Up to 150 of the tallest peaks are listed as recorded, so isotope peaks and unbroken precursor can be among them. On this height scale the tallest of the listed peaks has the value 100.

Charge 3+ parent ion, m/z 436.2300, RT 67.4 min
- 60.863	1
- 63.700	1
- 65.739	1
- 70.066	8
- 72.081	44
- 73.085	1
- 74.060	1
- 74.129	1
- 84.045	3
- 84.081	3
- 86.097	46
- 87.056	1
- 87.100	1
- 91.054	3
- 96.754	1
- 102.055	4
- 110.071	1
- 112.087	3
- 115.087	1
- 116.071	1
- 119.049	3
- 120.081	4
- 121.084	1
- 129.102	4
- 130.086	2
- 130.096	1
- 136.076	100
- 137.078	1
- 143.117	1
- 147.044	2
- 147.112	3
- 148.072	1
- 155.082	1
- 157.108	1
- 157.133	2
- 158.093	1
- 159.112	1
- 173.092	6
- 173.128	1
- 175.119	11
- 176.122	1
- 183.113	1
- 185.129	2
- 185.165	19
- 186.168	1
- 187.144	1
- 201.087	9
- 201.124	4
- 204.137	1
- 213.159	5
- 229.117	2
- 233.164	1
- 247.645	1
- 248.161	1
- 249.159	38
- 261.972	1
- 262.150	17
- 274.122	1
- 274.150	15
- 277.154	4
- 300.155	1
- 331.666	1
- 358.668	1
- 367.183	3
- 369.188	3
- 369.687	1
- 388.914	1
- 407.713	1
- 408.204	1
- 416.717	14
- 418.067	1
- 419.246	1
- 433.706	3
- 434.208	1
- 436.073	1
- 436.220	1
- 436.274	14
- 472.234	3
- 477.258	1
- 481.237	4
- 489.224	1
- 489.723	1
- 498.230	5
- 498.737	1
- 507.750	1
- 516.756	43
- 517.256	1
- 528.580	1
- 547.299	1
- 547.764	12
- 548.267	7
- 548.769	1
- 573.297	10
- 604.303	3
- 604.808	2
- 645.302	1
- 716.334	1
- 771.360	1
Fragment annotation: 175.119 -> y1 | 247.645 -> y3++ | 369.188 -> y5++ | 433.706 -> y6++ | 498.230 -> y7++ | 547.764 -> y8++ | 604.303 -> y9++ | 213.159 -> b2 | 157.108 -> y1-H2O | 158.093 -> y1-NH3 | 477.258 -> y3-NH3 | 489.224 -> y7-H2O++ | 185.165 -> a2 | 201.124 -> int. VE-CO | 229.117 -> int. VE | 72.081 -> imm(V) | 84.045 -> imm(E-H2O) | 86.097 -> imm(L/I) | 87.056 -> imm(N) | 102.055 -> imm(E) | 112.087 -> imm(R-NH3) | 136.076 -> imm(Y) | 73.085 -> imm(V) isotope | 87.100 -> imm(L/I) isotope | 137.078 -> imm(Y) isotope | 176.122 -> y1 isotope | 186.168 -> a2 isotope | 369.687 -> y5++ isotope | 434.208 -> y6++ isotope | 498.737 -> y7++ isotope | 548.267 -> y8++ isotope | 548.769 -> y8++ 2nd isotope | 604.808 -> y9++ isotope
First choice: VLVEENEYRR
Est. probability: 0.99
Modifications: none
Chemical formula: C56H91N17O19
Precursor mass error: +0.3 ppm
Bond coverage: 7 of 9
Precursor neutral mass: 1305.668 Da
Residues the ladder does not order: N6-E7, Y8-R9

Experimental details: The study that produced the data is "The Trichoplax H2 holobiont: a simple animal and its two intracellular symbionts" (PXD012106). The material is from Trichoplax sp. H2. Metaproteomics of whole Trichoplax H2 animals hosting two intracellular bacterial symbionts. Pooled samples of 10 or 30 individuals were analysed to characterise symbiont physiology. No experimental contrast between conditions is designed. The sample: material: whole animals. The proteins were cleaved with trypsin. Instrument: Q Exactive; fragmentation: HCD.